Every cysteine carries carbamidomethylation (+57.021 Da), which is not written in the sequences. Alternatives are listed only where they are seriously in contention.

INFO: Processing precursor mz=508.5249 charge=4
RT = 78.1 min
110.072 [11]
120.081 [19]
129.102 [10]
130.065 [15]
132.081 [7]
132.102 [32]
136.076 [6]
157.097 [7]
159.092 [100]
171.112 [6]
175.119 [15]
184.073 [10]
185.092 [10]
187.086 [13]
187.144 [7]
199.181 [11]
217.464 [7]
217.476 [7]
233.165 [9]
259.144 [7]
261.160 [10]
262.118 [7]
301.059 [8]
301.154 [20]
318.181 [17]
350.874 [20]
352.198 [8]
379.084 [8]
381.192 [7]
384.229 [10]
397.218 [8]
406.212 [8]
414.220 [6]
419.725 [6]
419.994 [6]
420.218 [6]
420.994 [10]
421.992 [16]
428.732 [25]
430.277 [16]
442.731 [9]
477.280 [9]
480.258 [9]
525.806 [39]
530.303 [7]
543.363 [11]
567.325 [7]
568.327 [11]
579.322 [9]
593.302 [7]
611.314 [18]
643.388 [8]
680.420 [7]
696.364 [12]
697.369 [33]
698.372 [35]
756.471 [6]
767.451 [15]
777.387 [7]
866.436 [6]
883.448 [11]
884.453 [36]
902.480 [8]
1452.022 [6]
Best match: TLHSATPSWPSVSHLALAR
Certainty: 99%
Mods: none
Monoisotopic mass: 2030.0698 Da
Precursor mass error: +0.4 ppm
Protein's organism: Phaffia rhodozyma
Measured neutral mass: 2030.070 Da
Residues whose order the peaks leave open: T1-H3, S4-T6, P7-W9, S11-V12, A16-A18
Fragment annotation:
* 175.12 = y1 +R
* 430.28 = y4 +ALA
* 543.36 = y5 +L
* 680.42 = y6 +H
* 767.45 = y7 +S
* 384.23 = y7^2
* 477.28 = y9^2 +SV
* 525.81 = y10^2 +P
* 350.87 = y10^3
* 352.20 = b3 +TLH
* 611.31 = b6 +SAT
* 593.30 = b6-18
* 777.39 = b8-18
* 187.14 = a2
* 110.07 = Imm-H
* 159.09 = Imm-W

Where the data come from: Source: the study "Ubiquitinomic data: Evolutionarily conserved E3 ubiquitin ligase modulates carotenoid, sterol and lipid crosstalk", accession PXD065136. The analysed material came from Phaffia rhodozyma. Experimental condition: strain: CBS 6938; genotype: wild type; material: cells; time: 12 h culture; extract: K-ε-GG ubiquitin remnant peptide enrichment. Protease used: trypsin. Fragment spectra were generated by HCD and measured on Q Exactive HF-X.